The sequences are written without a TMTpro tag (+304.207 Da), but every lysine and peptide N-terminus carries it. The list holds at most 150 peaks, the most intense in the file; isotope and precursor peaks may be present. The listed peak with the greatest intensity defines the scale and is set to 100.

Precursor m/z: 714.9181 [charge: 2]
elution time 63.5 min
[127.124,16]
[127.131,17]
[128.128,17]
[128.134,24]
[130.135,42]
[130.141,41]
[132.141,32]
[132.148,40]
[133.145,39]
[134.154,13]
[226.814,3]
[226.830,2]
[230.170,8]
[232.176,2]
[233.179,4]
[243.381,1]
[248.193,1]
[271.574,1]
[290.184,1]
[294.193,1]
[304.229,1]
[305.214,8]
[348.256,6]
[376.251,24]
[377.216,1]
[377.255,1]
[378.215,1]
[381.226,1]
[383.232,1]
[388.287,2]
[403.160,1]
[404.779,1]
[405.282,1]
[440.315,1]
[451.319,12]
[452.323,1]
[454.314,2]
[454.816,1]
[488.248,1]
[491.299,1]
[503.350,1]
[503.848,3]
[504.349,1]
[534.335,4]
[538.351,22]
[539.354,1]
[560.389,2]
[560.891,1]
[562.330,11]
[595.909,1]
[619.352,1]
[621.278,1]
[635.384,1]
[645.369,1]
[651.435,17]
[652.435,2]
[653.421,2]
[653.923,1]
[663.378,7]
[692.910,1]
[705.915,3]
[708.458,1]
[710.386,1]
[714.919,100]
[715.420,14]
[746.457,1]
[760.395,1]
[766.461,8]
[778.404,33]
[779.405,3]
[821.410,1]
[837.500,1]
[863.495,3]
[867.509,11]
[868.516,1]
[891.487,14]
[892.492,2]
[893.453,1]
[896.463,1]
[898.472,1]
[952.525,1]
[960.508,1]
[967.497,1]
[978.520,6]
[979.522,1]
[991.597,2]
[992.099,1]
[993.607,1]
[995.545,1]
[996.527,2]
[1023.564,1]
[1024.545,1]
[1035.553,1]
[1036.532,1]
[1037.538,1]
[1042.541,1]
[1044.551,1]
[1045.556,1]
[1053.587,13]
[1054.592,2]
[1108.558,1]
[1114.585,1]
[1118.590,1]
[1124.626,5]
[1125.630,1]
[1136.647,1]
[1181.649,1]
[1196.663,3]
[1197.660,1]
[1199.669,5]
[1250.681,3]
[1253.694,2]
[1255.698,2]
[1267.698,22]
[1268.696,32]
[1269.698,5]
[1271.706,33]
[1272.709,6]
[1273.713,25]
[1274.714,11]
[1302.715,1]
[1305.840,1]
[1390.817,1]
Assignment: AWTDISK
Confidence: 99%
Other possibilities: none
Modifications: only the fixed ones
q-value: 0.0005
Protein match: Small ribosomal subunit protein bS1 (rpsA, Q6MP05)
Location: 128-134
Species: Bdellovibrio bacteriovorus
Residues whose order the peaks leave open: none
Fragment ions:
- y1, 451.319
- y2, 538.351
- y3, 651.435
- y4, 766.461
- y5, 867.509
- y6, 1053.587
- b1, 376.251
- b2, 562.330
- b3, 663.378
- b4, 778.404
- b5, 891.487
- b6, 978.520
- b3-H2O, 645.369
- b4-H2O, 760.395
- b6-H2O, 960.508
- a1, 348.256
- a2, 534.335
- a3, 635.384
- a5, 863.495
- p-H2O²⁺, 705.915
- p²⁺, 714.919
- int(WTD), 403.160
- whole tag, 305.214
- reporter, 127.124
- reporter, 127.131
- reporter, 128.128
- reporter, 128.134
- reporter, 130.135
- reporter, 130.141
- reporter, 132.141
- reporter, 132.148
- reporter, 133.145
- reporter, 134.154
- b1 13C, 377.255
- y1 13C, 452.323
- y2 13C, 539.354
- y3 13C, 652.435
- p²⁺ 13C, 715.420
- b4 13C, 779.405
- y5 13C, 868.516
- b5 13C, 892.492
- b6 13C, 979.522
- y6 13C, 1054.592

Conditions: In terms of species, the sample is from Bdellovibrio bacteriovorus HD100. Conditions of this sample: strain: HD100 and K-12 MG1655; material: cell pellet; genotype: wild type; medium: Ca/HEPES buffer. Cleavage enzyme: trypsin. Instrument used: Orbitrap Fusion Lumos.